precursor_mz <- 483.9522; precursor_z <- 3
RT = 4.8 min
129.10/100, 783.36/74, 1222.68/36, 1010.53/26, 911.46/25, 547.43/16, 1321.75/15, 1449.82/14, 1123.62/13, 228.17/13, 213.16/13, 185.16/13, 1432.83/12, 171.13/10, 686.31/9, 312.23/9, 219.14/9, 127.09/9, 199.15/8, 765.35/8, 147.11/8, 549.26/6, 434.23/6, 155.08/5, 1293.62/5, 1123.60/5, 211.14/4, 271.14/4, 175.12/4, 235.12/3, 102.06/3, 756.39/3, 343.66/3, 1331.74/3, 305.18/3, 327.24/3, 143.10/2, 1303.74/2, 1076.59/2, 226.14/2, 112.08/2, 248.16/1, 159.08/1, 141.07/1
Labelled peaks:
- 147.11: y1
- 248.16: y2
- 305.18: y3
- 434.23: y4
- 549.26: y5
- 686.31: y6
- 343.66: y6^2+
- 783.36: y7
- 911.46: y8
- 1010.53: y9
- 1123.62: y10
- 1222.68: y11
- 1321.75: y12
- 228.17: b2
- 327.24: b3
- 1303.74: b12
- 129.10: y1-H2O
- 765.35: y7-H2O
- 211.14: b2-NH3
- 141.07: int GT-H2O
- 159.08: int GT
- 185.16: int VI-CO
- 199.15: int VV
- 213.16: int VI
- 235.12: int PH
- 312.23: int VVI
Sequences that fit:
* KVVIVKPHDEGTK 0.99
PTMs: none
Chemical formula: C65H112N18O19
Theoretical neutral mass: 1448.8351 Da
Mass error: -0.2 ppm
Matched intensity: 79%
Bond coverage: 12 of 12
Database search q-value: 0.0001
Stretches of unproven order: none

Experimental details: Proteins were subjected to digestion with trypsin.